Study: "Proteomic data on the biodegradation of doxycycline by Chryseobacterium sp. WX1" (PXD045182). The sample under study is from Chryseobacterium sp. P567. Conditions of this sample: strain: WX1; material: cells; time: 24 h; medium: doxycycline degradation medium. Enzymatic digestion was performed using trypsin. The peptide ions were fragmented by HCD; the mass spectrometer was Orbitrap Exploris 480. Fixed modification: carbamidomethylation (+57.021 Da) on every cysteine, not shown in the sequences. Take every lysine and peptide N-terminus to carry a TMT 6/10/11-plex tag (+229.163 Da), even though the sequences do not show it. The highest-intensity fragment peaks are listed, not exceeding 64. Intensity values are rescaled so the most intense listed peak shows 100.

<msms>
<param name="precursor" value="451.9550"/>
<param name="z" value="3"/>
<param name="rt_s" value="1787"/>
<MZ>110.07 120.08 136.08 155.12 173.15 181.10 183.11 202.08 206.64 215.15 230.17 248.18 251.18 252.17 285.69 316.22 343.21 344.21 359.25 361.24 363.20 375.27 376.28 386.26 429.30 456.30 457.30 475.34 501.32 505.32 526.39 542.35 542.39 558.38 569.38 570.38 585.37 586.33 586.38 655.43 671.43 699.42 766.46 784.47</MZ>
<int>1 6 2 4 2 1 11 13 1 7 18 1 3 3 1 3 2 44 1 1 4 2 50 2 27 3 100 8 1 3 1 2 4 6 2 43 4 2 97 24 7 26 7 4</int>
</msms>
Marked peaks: 155.12 is internal-T(-h2o)V-CO; 181.10 is internal-PT(-h2o); 183.11 is internal-T(-h2o)V; 230.17 is tag ion; 316.22 is a1; 344.21 is b1; 359.25 is y1-NH3; 376.28 is y1; 429.30 is a2; 457.30 is b2; 475.34 is y2; 558.38 is y3; 570.38 is b3; 655.43 is y4; 671.43 is a4; 699.42 is b4; 766.46 is y5-H2O; 784.47 is y5
Potential peptides: {"NILEPT(-h2o)VK": "highly likely, 90%"}
Modifications: dehydration on T6 | Elemental formula: C57[13C]8H110N12[15N]2O16 | Mass error: -0.1 ppm | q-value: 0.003 | Protein match: Phosphoribosylamine--glycine ligase (purD, A0A411DLZ5) | Location: 246-253 | Measured neutral mass: 1352.843 Da | Residues whose order the peaks leave open: none